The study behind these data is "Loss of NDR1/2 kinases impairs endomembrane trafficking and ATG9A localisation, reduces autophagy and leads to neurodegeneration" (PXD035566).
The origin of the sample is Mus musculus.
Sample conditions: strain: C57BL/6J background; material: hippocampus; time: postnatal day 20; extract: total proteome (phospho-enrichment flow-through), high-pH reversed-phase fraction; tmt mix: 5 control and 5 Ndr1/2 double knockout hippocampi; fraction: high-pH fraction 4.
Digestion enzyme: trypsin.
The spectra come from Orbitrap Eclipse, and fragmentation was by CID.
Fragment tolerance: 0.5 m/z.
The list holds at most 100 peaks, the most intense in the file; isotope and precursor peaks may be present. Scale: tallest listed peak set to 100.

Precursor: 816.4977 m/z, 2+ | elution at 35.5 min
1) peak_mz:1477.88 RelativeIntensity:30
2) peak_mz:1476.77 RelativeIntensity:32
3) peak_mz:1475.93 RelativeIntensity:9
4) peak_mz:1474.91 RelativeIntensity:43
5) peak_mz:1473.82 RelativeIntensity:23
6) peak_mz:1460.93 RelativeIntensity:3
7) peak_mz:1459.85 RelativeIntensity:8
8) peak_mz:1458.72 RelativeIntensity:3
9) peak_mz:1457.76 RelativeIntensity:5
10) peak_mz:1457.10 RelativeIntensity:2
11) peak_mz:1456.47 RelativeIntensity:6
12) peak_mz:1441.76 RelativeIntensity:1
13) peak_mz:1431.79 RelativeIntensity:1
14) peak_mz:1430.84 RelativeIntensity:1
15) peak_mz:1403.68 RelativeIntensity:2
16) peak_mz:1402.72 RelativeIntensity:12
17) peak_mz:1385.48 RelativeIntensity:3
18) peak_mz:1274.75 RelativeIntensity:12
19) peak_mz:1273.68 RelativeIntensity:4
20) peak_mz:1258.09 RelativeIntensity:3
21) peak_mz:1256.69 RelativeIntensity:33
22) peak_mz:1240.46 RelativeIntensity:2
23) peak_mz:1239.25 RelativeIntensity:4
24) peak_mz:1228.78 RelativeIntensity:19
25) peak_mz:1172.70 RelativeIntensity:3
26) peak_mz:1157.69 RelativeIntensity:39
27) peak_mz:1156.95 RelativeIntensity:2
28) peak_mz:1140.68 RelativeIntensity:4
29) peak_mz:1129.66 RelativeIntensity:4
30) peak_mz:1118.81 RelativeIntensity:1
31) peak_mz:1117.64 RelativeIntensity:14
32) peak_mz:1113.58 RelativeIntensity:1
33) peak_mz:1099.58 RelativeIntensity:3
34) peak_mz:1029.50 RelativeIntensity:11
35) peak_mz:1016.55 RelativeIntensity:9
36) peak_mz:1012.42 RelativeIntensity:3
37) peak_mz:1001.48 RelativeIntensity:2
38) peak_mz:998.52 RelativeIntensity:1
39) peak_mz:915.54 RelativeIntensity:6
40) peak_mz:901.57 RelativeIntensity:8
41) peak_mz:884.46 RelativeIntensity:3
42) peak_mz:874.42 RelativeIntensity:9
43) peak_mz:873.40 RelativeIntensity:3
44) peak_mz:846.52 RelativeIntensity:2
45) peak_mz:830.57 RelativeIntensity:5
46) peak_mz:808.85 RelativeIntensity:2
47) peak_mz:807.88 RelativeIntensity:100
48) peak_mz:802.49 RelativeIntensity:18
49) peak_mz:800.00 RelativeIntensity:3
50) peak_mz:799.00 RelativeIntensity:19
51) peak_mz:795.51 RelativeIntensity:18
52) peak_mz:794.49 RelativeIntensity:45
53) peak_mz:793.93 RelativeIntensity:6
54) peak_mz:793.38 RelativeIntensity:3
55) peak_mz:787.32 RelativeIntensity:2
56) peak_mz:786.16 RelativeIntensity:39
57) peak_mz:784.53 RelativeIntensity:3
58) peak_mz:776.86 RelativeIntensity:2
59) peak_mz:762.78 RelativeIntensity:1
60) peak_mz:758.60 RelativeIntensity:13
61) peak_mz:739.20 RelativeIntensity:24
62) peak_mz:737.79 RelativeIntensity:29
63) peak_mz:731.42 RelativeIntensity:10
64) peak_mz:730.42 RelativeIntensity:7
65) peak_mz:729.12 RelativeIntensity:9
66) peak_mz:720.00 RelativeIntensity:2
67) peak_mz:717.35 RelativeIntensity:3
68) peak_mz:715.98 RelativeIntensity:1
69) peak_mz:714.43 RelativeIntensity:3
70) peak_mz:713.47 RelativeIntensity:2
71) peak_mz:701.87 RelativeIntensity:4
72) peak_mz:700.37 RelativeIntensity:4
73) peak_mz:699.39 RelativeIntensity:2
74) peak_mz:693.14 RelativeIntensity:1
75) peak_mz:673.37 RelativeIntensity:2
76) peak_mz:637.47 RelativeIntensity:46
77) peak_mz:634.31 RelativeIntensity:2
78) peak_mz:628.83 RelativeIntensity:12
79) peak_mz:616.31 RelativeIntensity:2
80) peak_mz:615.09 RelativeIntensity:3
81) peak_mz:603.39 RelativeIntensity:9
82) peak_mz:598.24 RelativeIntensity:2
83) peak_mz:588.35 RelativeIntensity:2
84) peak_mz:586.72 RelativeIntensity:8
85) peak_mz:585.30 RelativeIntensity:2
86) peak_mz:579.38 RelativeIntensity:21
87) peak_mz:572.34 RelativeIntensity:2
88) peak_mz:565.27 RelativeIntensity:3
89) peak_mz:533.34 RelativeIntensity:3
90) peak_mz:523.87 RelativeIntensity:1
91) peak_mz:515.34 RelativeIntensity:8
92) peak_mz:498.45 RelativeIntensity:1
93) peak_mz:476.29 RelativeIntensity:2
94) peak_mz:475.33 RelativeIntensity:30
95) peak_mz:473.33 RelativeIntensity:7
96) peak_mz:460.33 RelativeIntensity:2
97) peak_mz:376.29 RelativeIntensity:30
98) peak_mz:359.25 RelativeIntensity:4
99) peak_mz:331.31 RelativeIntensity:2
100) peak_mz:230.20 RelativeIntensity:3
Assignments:
m/z 376.29: y1 +K[TMT6plex]
m/z 475.33: y2 +V
m/z 603.39: y3 +Q
m/z 731.42: y4 +Q
m/z 802.49: y5 +A
m/z 915.54: y6 +I
m/z 1016.55: y7 +T
m/z 1117.64: y8 +T
m/z 1273.68: y9 +R
m/z 637.47: y9++
m/z 515.34: b2 +[TMT6plex]-ER
m/z 717.35: b4 +TT
m/z 830.57: b5 +I
m/z 901.57: b6 +A
m/z 1029.50: b7 +Q
m/z 1157.69: b8 +Q
m/z 579.38: b8++
m/z 1256.69: b9 +V
m/z 714.43: y4-NH3
m/z 784.53: y5-H2O
m/z 1099.58: y8-H2O
m/z 699.39: b4-H2O
m/z 700.37: b4-NH3
m/z 884.46: b6-NH3
m/z 1140.68: b8-NH3
m/z 331.31: a1
m/z 1129.66: a8
m/z 1228.78: a9
m/z 807.88: p-H2O++
m/z 476.29: y2 iso1
m/z 1118.81: y8 iso1
Best candidate: [TMT6plex]-ERTTIAQQVK[TMT6plex]
Reliability: 99%
Alternative assignments: none close
Elemental formula: C65[13C]8H128N18[15N]2O21
Calculated mass: 1630.9772 Da
Mass error: +2.2 ppm
Taxon: Mus musculus
Measured neutral mass: 1630.981 Da